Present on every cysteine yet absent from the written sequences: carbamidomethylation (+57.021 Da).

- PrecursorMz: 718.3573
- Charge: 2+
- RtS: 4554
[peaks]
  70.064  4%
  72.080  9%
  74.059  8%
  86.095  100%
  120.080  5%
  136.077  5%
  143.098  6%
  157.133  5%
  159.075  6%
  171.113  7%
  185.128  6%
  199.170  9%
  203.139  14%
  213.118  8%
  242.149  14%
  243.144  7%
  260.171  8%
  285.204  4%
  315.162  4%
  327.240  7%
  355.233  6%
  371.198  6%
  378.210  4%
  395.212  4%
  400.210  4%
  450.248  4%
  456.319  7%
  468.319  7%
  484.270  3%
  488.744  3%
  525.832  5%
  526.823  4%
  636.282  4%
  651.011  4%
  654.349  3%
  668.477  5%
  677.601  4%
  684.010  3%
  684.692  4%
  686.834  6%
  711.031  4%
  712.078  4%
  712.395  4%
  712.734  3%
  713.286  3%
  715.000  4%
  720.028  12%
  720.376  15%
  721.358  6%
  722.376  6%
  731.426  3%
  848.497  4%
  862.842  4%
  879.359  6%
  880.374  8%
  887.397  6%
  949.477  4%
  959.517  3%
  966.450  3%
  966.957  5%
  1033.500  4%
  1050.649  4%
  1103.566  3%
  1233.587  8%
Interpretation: GLAIIEECFAEIA
Confidence in the match: tentative
Close rivals: GLAIIEECFAELA, tentative
Observed mass: 1434.700 Da
Marked peaks for the leading candidate:
* 203.139 = y2 +IA
* 171.113 = b2 +GL
* 242.149 = b3 +A
* 355.233 = b4 +I
* 468.319 = b5 +I
* 1033.500 = b9
* 1233.587 = b11 +AE
* 185.128 = y2-H2O
* 327.240 = a4
* 86.095 = imm(L/I)
* 120.080 = imm(F)

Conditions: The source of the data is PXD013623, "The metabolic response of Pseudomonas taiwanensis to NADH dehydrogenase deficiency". Organism(s): Pseudomonas taiwanensis. Sample conditions: strain: VLB120; material: cells. The proteins had been digested by trypsin. Instrument for these spectra: 6550 iFunnel Q-TOF LC/MS.